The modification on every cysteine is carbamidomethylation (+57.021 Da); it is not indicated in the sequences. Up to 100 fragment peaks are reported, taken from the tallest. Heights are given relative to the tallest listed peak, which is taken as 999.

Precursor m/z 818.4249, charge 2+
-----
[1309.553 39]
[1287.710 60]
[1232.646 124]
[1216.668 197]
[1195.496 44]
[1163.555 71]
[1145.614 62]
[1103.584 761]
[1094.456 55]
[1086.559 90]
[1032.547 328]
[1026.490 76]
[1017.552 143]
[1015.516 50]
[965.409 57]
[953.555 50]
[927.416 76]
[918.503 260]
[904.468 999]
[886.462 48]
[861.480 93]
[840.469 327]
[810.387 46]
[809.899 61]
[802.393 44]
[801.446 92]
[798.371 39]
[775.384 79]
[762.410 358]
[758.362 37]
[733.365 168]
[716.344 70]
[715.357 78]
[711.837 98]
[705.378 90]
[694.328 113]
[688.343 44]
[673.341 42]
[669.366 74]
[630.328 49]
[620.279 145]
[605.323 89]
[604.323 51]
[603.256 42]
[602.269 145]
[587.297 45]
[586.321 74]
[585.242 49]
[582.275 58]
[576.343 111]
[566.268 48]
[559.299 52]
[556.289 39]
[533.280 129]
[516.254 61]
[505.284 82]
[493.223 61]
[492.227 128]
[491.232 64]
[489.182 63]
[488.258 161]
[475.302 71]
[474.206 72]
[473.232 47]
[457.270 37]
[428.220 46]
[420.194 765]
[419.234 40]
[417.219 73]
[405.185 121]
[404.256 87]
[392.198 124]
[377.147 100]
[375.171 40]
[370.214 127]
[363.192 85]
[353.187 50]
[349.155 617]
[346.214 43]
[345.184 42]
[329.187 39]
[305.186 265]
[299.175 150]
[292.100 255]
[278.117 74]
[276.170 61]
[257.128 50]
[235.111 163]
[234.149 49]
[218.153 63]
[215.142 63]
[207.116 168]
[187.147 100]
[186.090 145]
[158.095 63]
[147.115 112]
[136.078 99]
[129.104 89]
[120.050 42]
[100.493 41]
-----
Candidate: AYNAIANGVGETAVSAK - 90%
PTMs: none; Formula: C70H114N20O25; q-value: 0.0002; Source protein: 2,3-bisphosphoglycerate-independent phosphoglycerate mutase (pgm, A0A2X0R8V4); Position in protein: 201-217; Neutral mass: 1634.835 Da
Marked peaks: 420.194 (b4), 1103.584 (y12), 349.155 (b3), 762.410 (y8), 1032.547 (y11), 305.186 (y3), 918.503 (y10), 1216.668 (y13), 207.116 (a2), 235.111 (b2), 299.175 (internal-NAI), 186.090 (internal-NA), 533.280 (b5), 370.214 (internal-NAIA), 392.198 (a4), 147.115 (y1), 576.343 (y6), 136.078 (imm. Y), 861.480 (y9), 1086.559 (y12-NH3), 129.104 (y1-H2O), 404.256 (y4), 505.284 (a5), 775.384 (b8), 278.117 (internal-YN), 218.153 (y2), 158.095 (internal-NA-CO), 516.254 (b5-NH3), 1287.710 (y14), 604.323 (b6), 1015.516 (y11-NH3), 587.297 (b6-NH3), 329.187 (internal-AVSA), 758.362 (b8-NH3)
Looks chimeric with: SGM(ox)LSQIPLGAM(ox)GNTK/2 at m/z 818.92, with 292.100 (b3), 405.185 (b4), 419.234 (y4), 566.268 (y5), 620.279 (b6), 694.328 (y7), 733.365 (b7), 904.468 (y9), 1017.552 (y10), 1145.614 (y11), 1232.646 (y12)

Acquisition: Sample details: material: bacterial cells; medium: meat simulation medium; time: exponential growth phase. Proteolytic enzyme: trypsin. Recorded with HCD fragmentation (instrument: Q Exactive HF-X).